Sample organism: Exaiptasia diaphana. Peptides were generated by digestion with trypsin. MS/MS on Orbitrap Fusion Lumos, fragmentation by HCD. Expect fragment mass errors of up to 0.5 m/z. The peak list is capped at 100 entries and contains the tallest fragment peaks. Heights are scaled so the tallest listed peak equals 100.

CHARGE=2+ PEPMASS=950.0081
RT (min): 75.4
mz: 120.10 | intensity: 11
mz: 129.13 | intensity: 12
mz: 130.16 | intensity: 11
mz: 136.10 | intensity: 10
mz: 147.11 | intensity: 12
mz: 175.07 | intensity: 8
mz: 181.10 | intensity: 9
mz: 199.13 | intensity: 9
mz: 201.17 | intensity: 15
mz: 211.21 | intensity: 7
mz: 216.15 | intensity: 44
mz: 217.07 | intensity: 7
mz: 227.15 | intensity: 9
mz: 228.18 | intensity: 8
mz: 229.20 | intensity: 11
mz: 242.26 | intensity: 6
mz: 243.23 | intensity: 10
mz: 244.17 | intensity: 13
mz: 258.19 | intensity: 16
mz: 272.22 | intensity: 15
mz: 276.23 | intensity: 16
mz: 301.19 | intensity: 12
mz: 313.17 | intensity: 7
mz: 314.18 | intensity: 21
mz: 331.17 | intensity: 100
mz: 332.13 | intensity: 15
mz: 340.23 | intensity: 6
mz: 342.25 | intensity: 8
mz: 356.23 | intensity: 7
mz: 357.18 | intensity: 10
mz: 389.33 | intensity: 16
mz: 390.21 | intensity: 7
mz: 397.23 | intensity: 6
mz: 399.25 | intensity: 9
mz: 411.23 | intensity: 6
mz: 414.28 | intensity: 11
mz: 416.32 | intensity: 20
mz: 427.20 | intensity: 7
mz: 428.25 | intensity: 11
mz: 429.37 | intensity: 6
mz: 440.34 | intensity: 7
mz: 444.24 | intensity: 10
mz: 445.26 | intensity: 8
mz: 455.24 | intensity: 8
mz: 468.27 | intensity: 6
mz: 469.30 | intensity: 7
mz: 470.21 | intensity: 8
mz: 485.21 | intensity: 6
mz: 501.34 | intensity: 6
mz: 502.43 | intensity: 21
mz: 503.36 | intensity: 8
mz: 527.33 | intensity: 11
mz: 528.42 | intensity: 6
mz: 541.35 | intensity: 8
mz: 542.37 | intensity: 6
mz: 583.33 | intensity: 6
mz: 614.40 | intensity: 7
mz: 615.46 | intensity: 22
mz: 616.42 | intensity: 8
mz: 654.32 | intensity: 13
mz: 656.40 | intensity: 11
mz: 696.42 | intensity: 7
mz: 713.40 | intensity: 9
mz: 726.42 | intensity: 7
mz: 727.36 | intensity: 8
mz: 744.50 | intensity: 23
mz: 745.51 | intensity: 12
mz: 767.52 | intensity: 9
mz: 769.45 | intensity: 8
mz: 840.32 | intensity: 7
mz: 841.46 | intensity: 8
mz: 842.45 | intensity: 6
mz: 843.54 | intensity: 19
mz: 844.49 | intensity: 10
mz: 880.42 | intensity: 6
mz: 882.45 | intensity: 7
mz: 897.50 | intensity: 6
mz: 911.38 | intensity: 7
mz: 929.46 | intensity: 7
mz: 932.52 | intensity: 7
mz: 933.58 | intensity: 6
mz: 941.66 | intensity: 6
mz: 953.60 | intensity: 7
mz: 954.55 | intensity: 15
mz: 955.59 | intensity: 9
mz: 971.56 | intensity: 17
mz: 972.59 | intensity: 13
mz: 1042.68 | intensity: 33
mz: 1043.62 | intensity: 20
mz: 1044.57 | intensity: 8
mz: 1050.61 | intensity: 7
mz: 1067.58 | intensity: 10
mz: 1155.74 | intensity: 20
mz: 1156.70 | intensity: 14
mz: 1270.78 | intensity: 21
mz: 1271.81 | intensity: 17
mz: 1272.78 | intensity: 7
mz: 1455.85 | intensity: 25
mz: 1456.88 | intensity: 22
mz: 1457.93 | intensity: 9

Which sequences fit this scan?
SQDIGQDLAQVELLIEK
Assignment confidence: 0.99

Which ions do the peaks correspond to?
  147.11 y1
  276.23 y2
  389.33 y3
  502.43 y4
  615.46 y5
  744.50 y6
  843.54 y7
  971.56 y8
  1042.68 y9
  1155.74 y10
  1270.78 y11
  1455.85 y13
  216.15 b2
  331.17 b3
  444.24 b4
  501.34 b5
  129.13 y1-H2O
  258.19 y2-H2O
  953.60 y8-H2O
  199.13 b2-NH3
  313.17 b3-H2O
  314.18 b3-NH3
  427.20 b4-NH3
  727.36 b7-NH3
  911.38 b9-NH3
  416.32 a4
  503.36 y4 isotope
  616.42 y5 isotope
  745.51 y6 isotope
  844.49 y7 isotope
  972.59 y8 isotope
  1043.62 y9 isotope
  1156.70 y10 isotope
  1271.81 y11 isotope
  1456.88 y13 isotope